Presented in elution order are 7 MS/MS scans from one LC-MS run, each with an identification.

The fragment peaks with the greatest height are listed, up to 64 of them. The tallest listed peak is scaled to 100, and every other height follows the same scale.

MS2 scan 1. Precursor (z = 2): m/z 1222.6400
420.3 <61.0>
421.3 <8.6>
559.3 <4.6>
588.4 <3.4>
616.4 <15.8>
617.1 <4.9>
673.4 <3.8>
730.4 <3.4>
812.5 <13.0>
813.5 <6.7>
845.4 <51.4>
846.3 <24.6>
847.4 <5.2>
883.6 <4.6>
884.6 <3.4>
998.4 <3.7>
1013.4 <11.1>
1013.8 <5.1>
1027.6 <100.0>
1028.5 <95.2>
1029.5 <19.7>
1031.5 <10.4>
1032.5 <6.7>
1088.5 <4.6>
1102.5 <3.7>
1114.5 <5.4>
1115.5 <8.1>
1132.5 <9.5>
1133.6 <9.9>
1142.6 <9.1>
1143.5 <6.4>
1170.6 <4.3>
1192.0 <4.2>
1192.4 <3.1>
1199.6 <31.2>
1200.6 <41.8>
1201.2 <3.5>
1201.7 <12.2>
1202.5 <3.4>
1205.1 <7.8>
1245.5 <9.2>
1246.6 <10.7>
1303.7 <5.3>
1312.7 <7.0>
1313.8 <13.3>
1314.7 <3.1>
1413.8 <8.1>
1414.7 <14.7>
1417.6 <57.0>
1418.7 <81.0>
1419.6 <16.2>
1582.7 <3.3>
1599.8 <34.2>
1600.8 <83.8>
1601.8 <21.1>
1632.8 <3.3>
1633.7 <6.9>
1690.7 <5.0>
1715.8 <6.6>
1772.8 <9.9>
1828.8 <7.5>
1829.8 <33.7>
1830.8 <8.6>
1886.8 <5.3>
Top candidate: [TMTpro]-DPVGGDWTIGDGSAGPVSLALR
How sure: very strong, 99%
Fragment annotation:
420.3 <61.0> [b1]
421.3 <8.6> [b1 M+1]
559.3 <4.6> [y5]
588.4 <3.4> [a3]
616.4 <15.8> [b3]
617.1 <4.9> [unassigned]
673.4 <3.8> [b4]
730.4 <3.4> [b5]
812.5 <13.0> [y8]
813.5 <6.7> [y8 M+1]
845.4 <51.4> [b6]
846.3 <24.6> [b6 M+1]
847.4 <5.2> [unassigned]
883.6 <4.6> [y9]
884.6 <3.4> [unassigned]
998.4 <3.7> [unassigned]
1013.4 <11.1> [b7-H2O]
1013.8 <5.1> [unassigned]
1027.6 <100.0> [y11]
1028.5 <95.2> [unassigned]
1029.5 <19.7> [unassigned]
1031.5 <10.4> [b7]
1032.5 <6.7> [b7 M+1]
1088.5 <4.6> [unassigned]
1102.5 <3.7> [unassigned]
1114.5 <5.4> [b8-H2O]
1115.5 <8.1> [b8-NH3]
1132.5 <9.5> [b8]
1133.6 <9.9> [unassigned]
1142.6 <9.1> [y12]
1143.5 <6.4> [y12 M+1]
1170.6 <4.3> [unassigned]
1192.0 <4.2> [unassigned]
1192.4 <3.1> [unassigned]
1199.6 <31.2> [y13]
1200.6 <41.8> [unassigned]
1201.2 <3.5> [unassigned]
1201.7 <12.2> [unassigned]
1202.5 <3.4> [unassigned]
1205.1 <7.8> [unassigned]
1245.5 <9.2> [b9]
1246.6 <10.7> [unassigned]
1303.7 <5.3> [unassigned]
1312.7 <7.0> [y14]
1313.8 <13.3> [unassigned]
1314.7 <3.1> [unassigned]
1413.8 <8.1> [y15]
1414.7 <14.7> [unassigned]
1417.6 <57.0> [b11]
1418.7 <81.0> [unassigned]
1419.6 <16.2> [unassigned]
1582.7 <3.3> [unassigned]
1599.8 <34.2> [y16]
1600.8 <83.8> [unassigned]
1601.8 <21.1> [unassigned]
1632.8 <3.3> [b14]
1633.7 <6.9> [unassigned]
1690.7 <5.0> [unassigned]
1715.8 <6.6> [unassigned]
1772.8 <9.9> [unassigned]
1828.8 <7.5> [y19]
1829.8 <33.7> [unassigned]
1830.8 <8.6> [unassigned]
1886.8 <5.3> [unassigned]

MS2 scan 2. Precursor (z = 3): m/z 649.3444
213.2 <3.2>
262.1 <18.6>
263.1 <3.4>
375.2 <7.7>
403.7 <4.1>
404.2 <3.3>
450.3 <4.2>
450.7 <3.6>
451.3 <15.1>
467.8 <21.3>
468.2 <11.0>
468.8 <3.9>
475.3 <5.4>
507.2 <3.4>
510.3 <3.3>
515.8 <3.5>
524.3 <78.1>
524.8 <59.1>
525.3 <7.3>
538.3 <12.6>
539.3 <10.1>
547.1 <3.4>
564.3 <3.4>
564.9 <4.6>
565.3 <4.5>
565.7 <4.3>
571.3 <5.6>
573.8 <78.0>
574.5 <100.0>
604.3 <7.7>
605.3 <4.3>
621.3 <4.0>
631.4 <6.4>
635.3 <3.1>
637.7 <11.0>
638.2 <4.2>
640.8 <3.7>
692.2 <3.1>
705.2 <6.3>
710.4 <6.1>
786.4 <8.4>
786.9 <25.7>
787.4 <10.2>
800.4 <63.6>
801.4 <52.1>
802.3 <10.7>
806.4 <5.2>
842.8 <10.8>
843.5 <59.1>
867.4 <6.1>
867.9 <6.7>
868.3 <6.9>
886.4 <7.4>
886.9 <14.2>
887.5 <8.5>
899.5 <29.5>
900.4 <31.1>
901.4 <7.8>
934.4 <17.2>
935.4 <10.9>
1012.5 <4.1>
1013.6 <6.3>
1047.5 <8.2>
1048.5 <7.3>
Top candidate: [TMTpro]-GIESDQLVFDYLSR
How sure: very strong, 99%
Fragment annotation:
213.2 <3.2> [unassigned]
262.1 <18.6> [y2]
263.1 <3.4> [unassigned]
375.2 <7.7> [y3]
403.7 <4.1> [unassigned]
404.2 <3.3> [unassigned]
450.3 <4.2> [y7++]
450.7 <3.6> [unassigned]
451.3 <15.1> [unassigned]
467.8 <21.3> [b6++]
468.2 <11.0> [unassigned]
468.8 <3.9> [unassigned]
475.3 <5.4> [b2]
507.2 <3.4> [unassigned]
510.3 <3.3> [unassigned]
515.8 <3.5> [unassigned]
524.3 <78.1> [b7++]
524.8 <59.1> [unassigned]
525.3 <7.3> [unassigned]
538.3 <12.6> [y4]
539.3 <10.1> [unassigned]
547.1 <3.4> [unassigned]
564.3 <3.4> [unassigned]
564.9 <4.6> [unassigned]
565.3 <4.5> [unassigned]
565.7 <4.3> [unassigned]
571.3 <5.6> [unassigned]
573.8 <78.0> [b8++]
574.5 <100.0> [unassigned]
604.3 <7.7> [b3]
605.3 <4.3> [unassigned]
621.3 <4.0> [unassigned]
631.4 <6.4> [unassigned]
635.3 <3.1> [y5-H2O]
637.7 <11.0> [unassigned]
638.2 <4.2> [unassigned]
640.8 <3.7> [unassigned]
692.2 <3.1> [unassigned]
705.2 <6.3> [unassigned]
710.4 <6.1> [unassigned]
786.4 <8.4> [unassigned]
786.9 <25.7> [b11++]
787.4 <10.2> [unassigned]
800.4 <63.6> [y6]
801.4 <52.1> [unassigned]
802.3 <10.7> [unassigned]
806.4 <5.2> [b5]
842.8 <10.8> [b12++]
843.5 <59.1> [unassigned]
867.4 <6.1> [unassigned]
867.9 <6.7> [unassigned]
868.3 <6.9> [unassigned]
886.4 <7.4> [unassigned]
886.9 <14.2> [b13++]
887.5 <8.5> [unassigned]
899.5 <29.5> [y7]
900.4 <31.1> [unassigned]
901.4 <7.8> [unassigned]
934.4 <17.2> [b6]
935.4 <10.9> [b6 M+1]
1012.5 <4.1> [y8]
1013.6 <6.3> [unassigned]
1047.5 <8.2> [b7]
1048.5 <7.3> [unassigned]

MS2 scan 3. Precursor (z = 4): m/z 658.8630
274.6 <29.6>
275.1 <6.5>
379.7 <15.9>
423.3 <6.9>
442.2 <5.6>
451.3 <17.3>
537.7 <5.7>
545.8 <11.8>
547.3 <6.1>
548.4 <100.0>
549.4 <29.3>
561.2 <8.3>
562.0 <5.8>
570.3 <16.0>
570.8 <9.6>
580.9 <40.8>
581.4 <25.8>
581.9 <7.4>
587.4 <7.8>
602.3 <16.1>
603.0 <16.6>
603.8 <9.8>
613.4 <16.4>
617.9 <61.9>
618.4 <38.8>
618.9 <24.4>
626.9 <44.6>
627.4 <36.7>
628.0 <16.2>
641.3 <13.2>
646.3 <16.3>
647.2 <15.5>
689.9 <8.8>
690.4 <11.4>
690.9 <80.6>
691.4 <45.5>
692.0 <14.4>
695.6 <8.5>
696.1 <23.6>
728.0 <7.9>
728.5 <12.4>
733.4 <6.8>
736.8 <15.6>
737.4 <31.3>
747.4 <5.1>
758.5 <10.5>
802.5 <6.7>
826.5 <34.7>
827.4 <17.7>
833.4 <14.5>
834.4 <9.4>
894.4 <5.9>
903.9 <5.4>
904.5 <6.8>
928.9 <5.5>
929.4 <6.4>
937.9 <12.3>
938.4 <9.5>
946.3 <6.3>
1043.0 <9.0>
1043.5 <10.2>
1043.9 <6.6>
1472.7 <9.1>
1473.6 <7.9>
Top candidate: [TMTpro]-FSTWPDTLGYPAFSPLPK[TMTpro]
How sure: strong, 90%
Fragment annotation:
274.6 <29.6> [y2++]
275.1 <6.5> [unassigned]
379.7 <15.9> [y4++]
423.3 <6.9> [y5++]
442.2 <5.6> [unassigned]
451.3 <17.3> [y1]
537.7 <5.7> [unassigned]
545.8 <11.8> [unassigned]
547.3 <6.1> [unassigned]
548.4 <100.0> [y2]
549.4 <29.3> [y2 M+1]
561.2 <8.3> [unassigned]
562.0 <5.8> [unassigned]
570.3 <16.0> [unassigned]
570.8 <9.6> [unassigned]
580.9 <40.8> [y8++]
581.4 <25.8> [unassigned]
581.9 <7.4> [unassigned]
587.4 <7.8> [unassigned]
602.3 <16.1> [unassigned]
603.0 <16.6> [unassigned]
603.8 <9.8> [unassigned]
613.4 <16.4> [unassigned]
617.9 <61.9> [unassigned]
618.4 <38.8> [unassigned]
618.9 <24.4> [unassigned]
626.9 <44.6> [b8++]
627.4 <36.7> [unassigned]
628.0 <16.2> [unassigned]
641.3 <13.2> [unassigned]
646.3 <16.3> [b9-H2O++]
647.2 <15.5> [unassigned]
689.9 <8.8> [unassigned]
690.4 <11.4> [unassigned]
690.9 <80.6> [y10++]
691.4 <45.5> [unassigned]
692.0 <14.4> [unassigned]
695.6 <8.5> [unassigned]
696.1 <23.6> [unassigned]
728.0 <7.9> [b10-H2O++]
728.5 <12.4> [unassigned]
733.4 <6.8> [unassigned]
736.8 <15.6> [b10++]
737.4 <31.3> [unassigned]
747.4 <5.1> [y11++]
758.5 <10.5> [y4]
802.5 <6.7> [unassigned]
826.5 <34.7> [b4]
827.4 <17.7> [b4 M+1]
833.4 <14.5> [unassigned]
834.4 <9.4> [unassigned]
894.4 <5.9> [b13++]
903.9 <5.4> [unassigned]
904.5 <6.8> [y14++]
928.9 <5.5> [b14-H2O++]
929.4 <6.4> [unassigned]
937.9 <12.3> [b14++]
938.4 <9.5> [unassigned]
946.3 <6.3> [unassigned]
1043.0 <9.0> [unassigned]
1043.5 <10.2> [b16++]
1043.9 <6.6> [unassigned]
1472.7 <9.1> [b10]
1473.6 <7.9> [b10 M+1]

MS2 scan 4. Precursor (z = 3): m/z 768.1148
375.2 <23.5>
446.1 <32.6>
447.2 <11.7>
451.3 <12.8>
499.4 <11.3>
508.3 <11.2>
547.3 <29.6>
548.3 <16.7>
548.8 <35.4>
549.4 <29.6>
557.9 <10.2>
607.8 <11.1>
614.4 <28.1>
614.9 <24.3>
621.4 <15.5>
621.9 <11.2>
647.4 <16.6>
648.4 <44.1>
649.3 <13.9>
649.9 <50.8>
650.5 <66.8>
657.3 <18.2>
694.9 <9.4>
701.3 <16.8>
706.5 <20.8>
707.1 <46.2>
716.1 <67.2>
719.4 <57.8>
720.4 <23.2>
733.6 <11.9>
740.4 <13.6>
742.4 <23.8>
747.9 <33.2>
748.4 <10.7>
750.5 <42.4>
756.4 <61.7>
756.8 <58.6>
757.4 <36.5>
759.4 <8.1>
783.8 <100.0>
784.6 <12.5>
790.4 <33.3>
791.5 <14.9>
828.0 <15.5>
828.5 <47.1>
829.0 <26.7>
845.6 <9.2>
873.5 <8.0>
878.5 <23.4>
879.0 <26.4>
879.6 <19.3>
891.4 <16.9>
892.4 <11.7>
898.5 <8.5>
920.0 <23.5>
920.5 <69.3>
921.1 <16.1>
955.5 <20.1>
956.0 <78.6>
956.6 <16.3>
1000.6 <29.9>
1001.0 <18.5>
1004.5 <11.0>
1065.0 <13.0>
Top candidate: [TMTpro]-LPLNTATVLALTAATTAAER
How sure: strong, 90%
Fragment annotation:
375.2 <23.5> [y3]
446.1 <32.6> [y4]
447.2 <11.7> [y4 M+1]
451.3 <12.8> [unassigned]
499.4 <11.3> [unassigned]
508.3 <11.2> [unassigned]
547.3 <29.6> [y5]
548.3 <16.7> [unassigned]
548.8 <35.4> [unassigned]
549.4 <29.6> [unassigned]
557.9 <10.2> [unassigned]
607.8 <11.1> [unassigned]
614.4 <28.1> [unassigned]
614.9 <24.3> [unassigned]
621.4 <15.5> [unassigned]
621.9 <11.2> [unassigned]
647.4 <16.6> [unassigned]
648.4 <44.1> [y6]
649.3 <13.9> [y6 M+1]
649.9 <50.8> [b10++]
650.5 <66.8> [unassigned]
657.3 <18.2> [unassigned]
694.9 <9.4> [y14++]
701.3 <16.8> [y7-H2O]
706.5 <20.8> [b11++]
707.1 <46.2> [unassigned]
716.1 <67.2> [unassigned]
719.4 <57.8> [y7]
720.4 <23.2> [y7 M+1]
733.6 <11.9> [unassigned]
740.4 <13.6> [unassigned]
742.4 <23.8> [b4]
747.9 <33.2> [unassigned]
748.4 <10.7> [unassigned]
750.5 <42.4> [unassigned]
756.4 <61.7> [unassigned]
756.8 <58.6> [unassigned]
757.4 <36.5> [unassigned]
759.4 <8.1> [unassigned]
783.8 <100.0> [unassigned]
784.6 <12.5> [unassigned]
790.4 <33.3> [y8]
791.5 <14.9> [y8 M+1]
828.0 <15.5> [unassigned]
828.5 <47.1> [b14++]
829.0 <26.7> [unassigned]
845.6 <9.2> [unassigned]
873.5 <8.0> [y9-H2O]
878.5 <23.4> [unassigned]
879.0 <26.4> [b15++]
879.6 <19.3> [unassigned]
891.4 <16.9> [y9]
892.4 <11.7> [y9 M+1]
898.5 <8.5> [unassigned]
920.0 <23.5> [unassigned]
920.5 <69.3> [unassigned]
921.1 <16.1> [unassigned]
955.5 <20.1> [unassigned]
956.0 <78.6> [unassigned]
956.6 <16.3> [unassigned]
1000.6 <29.9> [b18++]
1001.0 <18.5> [unassigned]
1004.5 <11.0> [y10]
1065.0 <13.0> [unassigned]

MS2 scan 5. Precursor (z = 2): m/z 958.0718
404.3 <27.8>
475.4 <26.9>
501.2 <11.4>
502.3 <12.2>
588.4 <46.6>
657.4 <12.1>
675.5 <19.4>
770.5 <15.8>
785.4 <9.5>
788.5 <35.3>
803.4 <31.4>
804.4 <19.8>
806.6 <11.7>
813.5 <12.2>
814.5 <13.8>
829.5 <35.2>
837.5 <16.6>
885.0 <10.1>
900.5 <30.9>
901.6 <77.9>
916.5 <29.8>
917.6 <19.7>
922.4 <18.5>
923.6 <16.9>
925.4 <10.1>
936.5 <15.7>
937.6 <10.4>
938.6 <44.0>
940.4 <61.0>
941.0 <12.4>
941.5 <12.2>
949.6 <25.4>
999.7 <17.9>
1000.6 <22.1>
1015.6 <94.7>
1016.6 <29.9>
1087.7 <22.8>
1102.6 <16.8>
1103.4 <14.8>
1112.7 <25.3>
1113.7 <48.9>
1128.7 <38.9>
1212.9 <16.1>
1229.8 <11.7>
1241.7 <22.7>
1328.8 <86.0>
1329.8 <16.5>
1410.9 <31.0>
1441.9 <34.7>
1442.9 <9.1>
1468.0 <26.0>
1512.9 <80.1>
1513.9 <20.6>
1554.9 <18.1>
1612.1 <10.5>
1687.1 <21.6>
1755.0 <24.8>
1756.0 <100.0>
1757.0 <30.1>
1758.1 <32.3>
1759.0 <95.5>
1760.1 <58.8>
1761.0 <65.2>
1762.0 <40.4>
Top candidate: [TMTpro]-GSGPTVIVSPLLALMR
How sure: strong, 90%
Fragment annotation:
404.3 <27.8> [unassigned]
475.4 <26.9> [unassigned]
501.2 <11.4> [unassigned]
502.3 <12.2> [unassigned]
588.4 <46.6> [unassigned]
657.4 <12.1> [unassigned]
675.5 <19.4> [unassigned]
770.5 <15.8> [unassigned]
785.4 <9.5> [b6-H2O]
788.5 <35.3> [unassigned]
803.4 <31.4> [b6]
804.4 <19.8> [b6 M+1]
806.6 <11.7> [unassigned]
813.5 <12.2> [y7]
814.5 <13.8> [unassigned]
829.5 <35.2> [unassigned]
837.5 <16.6> [unassigned]
885.0 <10.1> [unassigned]
900.5 <30.9> [y8]
901.6 <77.9> [unassigned]
916.5 <29.8> [b7]
917.6 <19.7> [b7 M+1]
922.4 <18.5> [unassigned]
923.6 <16.9> [unassigned]
925.4 <10.1> [unassigned]
936.5 <15.7> [unassigned]
937.6 <10.4> [unassigned]
938.6 <44.0> [unassigned]
940.4 <61.0> [unassigned]
941.0 <12.4> [unassigned]
941.5 <12.2> [unassigned]
949.6 <25.4> [unassigned]
999.7 <17.9> [y9]
1000.6 <22.1> [unassigned]
1015.6 <94.7> [b8]
1016.6 <29.9> [b8 M+1]
1087.7 <22.8> [unassigned]
1102.6 <16.8> [b9]
1103.4 <14.8> [b9 M+1]
1112.7 <25.3> [y10]
1113.7 <48.9> [unassigned]
1128.7 <38.9> [unassigned]
1212.9 <16.1> [unassigned]
1229.8 <11.7> [unassigned]
1241.7 <22.7> [unassigned]
1328.8 <86.0> [unassigned]
1329.8 <16.5> [unassigned]
1410.9 <31.0> [unassigned]
1441.9 <34.7> [unassigned]
1442.9 <9.1> [unassigned]
1468.0 <26.0> [unassigned]
1512.9 <80.1> [unassigned]
1513.9 <20.6> [unassigned]
1554.9 <18.1> [unassigned]
1612.1 <10.5> [unassigned]
1687.1 <21.6> [unassigned]
1755.0 <24.8> [unassigned]
1756.0 <100.0> [unassigned]
1757.0 <30.1> [unassigned]
1758.1 <32.3> [unassigned]
1759.0 <95.5> [unassigned]
1760.1 <58.8> [unassigned]
1761.0 <65.2> [unassigned]
1762.0 <40.4> [unassigned]

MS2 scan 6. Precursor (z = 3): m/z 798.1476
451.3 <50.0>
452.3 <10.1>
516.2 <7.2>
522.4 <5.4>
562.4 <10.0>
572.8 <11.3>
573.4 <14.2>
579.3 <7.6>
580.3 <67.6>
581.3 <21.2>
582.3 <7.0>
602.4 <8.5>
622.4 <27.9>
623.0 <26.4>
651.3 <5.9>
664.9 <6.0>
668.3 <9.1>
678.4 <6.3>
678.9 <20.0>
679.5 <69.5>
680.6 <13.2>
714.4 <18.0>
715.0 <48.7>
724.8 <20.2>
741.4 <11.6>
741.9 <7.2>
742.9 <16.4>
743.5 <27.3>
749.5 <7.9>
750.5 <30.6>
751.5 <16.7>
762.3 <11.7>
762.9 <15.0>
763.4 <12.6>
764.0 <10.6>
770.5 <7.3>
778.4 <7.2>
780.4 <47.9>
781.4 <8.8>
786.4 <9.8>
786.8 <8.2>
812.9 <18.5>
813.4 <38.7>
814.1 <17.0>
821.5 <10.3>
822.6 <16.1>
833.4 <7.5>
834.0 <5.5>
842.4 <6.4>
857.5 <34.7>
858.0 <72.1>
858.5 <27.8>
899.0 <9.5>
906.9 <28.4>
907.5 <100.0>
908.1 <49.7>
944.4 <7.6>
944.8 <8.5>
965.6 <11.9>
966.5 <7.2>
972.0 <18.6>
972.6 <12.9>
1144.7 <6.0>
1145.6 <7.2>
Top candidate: [TMTpro]-QVSLADLIVLAGSAAVEK[TMTpro]
How sure: strong, 90%
Fragment annotation:
451.3 <50.0> [y1]
452.3 <10.1> [y1 M+1]
516.2 <7.2> [unassigned]
522.4 <5.4> [unassigned]
562.4 <10.0> [y2-H2O]
572.8 <11.3> [unassigned]
573.4 <14.2> [unassigned]
579.3 <7.6> [unassigned]
580.3 <67.6> [y2]
581.3 <21.2> [y2 M+1]
582.3 <7.0> [unassigned]
602.4 <8.5> [b3-NH3]
622.4 <27.9> [b9++]
623.0 <26.4> [unassigned]
651.3 <5.9> [unassigned]
664.9 <6.0> [unassigned]
668.3 <9.1> [unassigned]
678.4 <6.3> [unassigned]
678.9 <20.0> [b10++]
679.5 <69.5> [y3]
680.6 <13.2> [y3 M+1]
714.4 <18.0> [b11++ or b4-H2O]
715.0 <48.7> [unassigned]
724.8 <20.2> [unassigned]
741.4 <11.6> [unassigned]
741.9 <7.2> [unassigned]
742.9 <16.4> [b12++]
743.5 <27.3> [unassigned]
749.5 <7.9> [unassigned]
750.5 <30.6> [y4]
751.5 <16.7> [y4 M+1]
762.3 <11.7> [unassigned]
762.9 <15.0> [unassigned]
763.4 <12.6> [unassigned]
764.0 <10.6> [unassigned]
770.5 <7.3> [unassigned]
778.4 <7.2> [unassigned]
780.4 <47.9> [unassigned]
781.4 <8.8> [unassigned]
786.4 <9.8> [unassigned]
786.8 <8.2> [b13++ or y13-H2O++]
812.9 <18.5> [unassigned]
813.4 <38.7> [unassigned]
814.1 <17.0> [unassigned]
821.5 <10.3> [y5]
822.6 <16.1> [unassigned]
833.4 <7.5> [unassigned]
834.0 <5.5> [unassigned]
842.4 <6.4> [unassigned]
857.5 <34.7> [unassigned]
858.0 <72.1> [b15++]
858.5 <27.8> [unassigned]
899.0 <9.5> [unassigned]
906.9 <28.4> [unassigned]
907.5 <100.0> [b16++]
908.1 <49.7> [unassigned]
944.4 <7.6> [unassigned]
944.8 <8.5> [unassigned]
965.6 <11.9> [y7]
966.5 <7.2> [y7 M+1]
972.0 <18.6> [unassigned]
972.6 <12.9> [unassigned]
1144.7 <6.0> [b8]
1145.6 <7.2> [unassigned]

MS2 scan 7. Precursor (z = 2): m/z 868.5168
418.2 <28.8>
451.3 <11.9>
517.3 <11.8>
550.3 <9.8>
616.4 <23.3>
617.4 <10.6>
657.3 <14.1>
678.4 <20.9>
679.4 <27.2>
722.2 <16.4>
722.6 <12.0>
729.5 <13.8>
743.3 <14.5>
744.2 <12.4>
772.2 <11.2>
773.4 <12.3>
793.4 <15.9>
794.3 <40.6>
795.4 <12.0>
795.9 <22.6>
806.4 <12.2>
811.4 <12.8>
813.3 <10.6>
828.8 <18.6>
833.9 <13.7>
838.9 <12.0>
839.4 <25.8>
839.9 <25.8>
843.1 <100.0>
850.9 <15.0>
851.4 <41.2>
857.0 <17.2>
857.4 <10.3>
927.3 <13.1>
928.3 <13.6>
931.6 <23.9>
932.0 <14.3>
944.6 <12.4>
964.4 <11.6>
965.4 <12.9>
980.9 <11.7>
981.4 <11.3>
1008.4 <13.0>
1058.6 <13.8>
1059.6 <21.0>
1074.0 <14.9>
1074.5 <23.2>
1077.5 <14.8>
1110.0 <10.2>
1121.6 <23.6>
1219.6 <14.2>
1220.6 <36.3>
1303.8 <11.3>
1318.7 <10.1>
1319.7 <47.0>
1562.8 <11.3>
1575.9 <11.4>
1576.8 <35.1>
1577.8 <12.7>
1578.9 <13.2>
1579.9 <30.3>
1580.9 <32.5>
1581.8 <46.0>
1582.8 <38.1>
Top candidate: [TMTpro]-LVVLVDDVLFSGR
How sure: strong, 90%
Fragment annotation:
418.2 <28.8> [b1]
451.3 <11.9> [unassigned]
517.3 <11.8> [b2]
550.3 <9.8> [unassigned]
616.4 <23.3> [b3]
617.4 <10.6> [b3 M+1]
657.3 <14.1> [unassigned]
678.4 <20.9> [y6]
679.4 <27.2> [unassigned]
722.2 <16.4> [unassigned]
722.6 <12.0> [unassigned]
729.5 <13.8> [b4]
743.3 <14.5> [unassigned]
744.2 <12.4> [unassigned]
772.2 <11.2> [unassigned]
773.4 <12.3> [unassigned]
793.4 <15.9> [y7]
794.3 <40.6> [unassigned]
795.4 <12.0> [unassigned]
795.9 <22.6> [unassigned]
806.4 <12.2> [unassigned]
811.4 <12.8> [unassigned]
813.3 <10.6> [unassigned]
828.8 <18.6> [unassigned]
833.9 <13.7> [unassigned]
838.9 <12.0> [unassigned]
839.4 <25.8> [unassigned]
839.9 <25.8> [unassigned]
843.1 <100.0> [unassigned]
850.9 <15.0> [unassigned]
851.4 <41.2> [unassigned]
857.0 <17.2> [unassigned]
857.4 <10.3> [unassigned]
927.3 <13.1> [unassigned]
928.3 <13.6> [unassigned]
931.6 <23.9> [unassigned]
932.0 <14.3> [unassigned]
944.6 <12.4> [unassigned]
964.4 <11.6> [unassigned]
965.4 <12.9> [unassigned]
980.9 <11.7> [unassigned]
981.4 <11.3> [unassigned]
1008.4 <13.0> [unassigned]
1058.6 <13.8> [b7]
1059.6 <21.0> [unassigned]
1074.0 <14.9> [unassigned]
1074.5 <23.2> [unassigned]
1077.5 <14.8> [unassigned]
1110.0 <10.2> [unassigned]
1121.6 <23.6> [unassigned]
1219.6 <14.2> [y11]
1220.6 <36.3> [unassigned]
1303.8 <11.3> [unassigned]
1318.7 <10.1> [y12]
1319.7 <47.0> [unassigned]
1562.8 <11.3> [unassigned]
1575.9 <11.4> [unassigned]
1576.8 <35.1> [unassigned]
1577.8 <12.7> [unassigned]
1578.9 <13.2> [unassigned]
1579.9 <30.3> [unassigned]
1580.9 <32.5> [unassigned]
1581.8 <46.0> [unassigned]
1582.8 <38.1> [unassigned]

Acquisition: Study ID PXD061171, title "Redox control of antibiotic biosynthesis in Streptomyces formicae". The material is from Streptomyces formicae. Conditions of this sample: material: whole-cell biomass; medium: SFM agar; time: 5 days growth. Digested with trypsin. MS/MS on Orbitrap Eclipse, fragmentation by CID. MS2 resolution: low (0.5 m/z tolerance).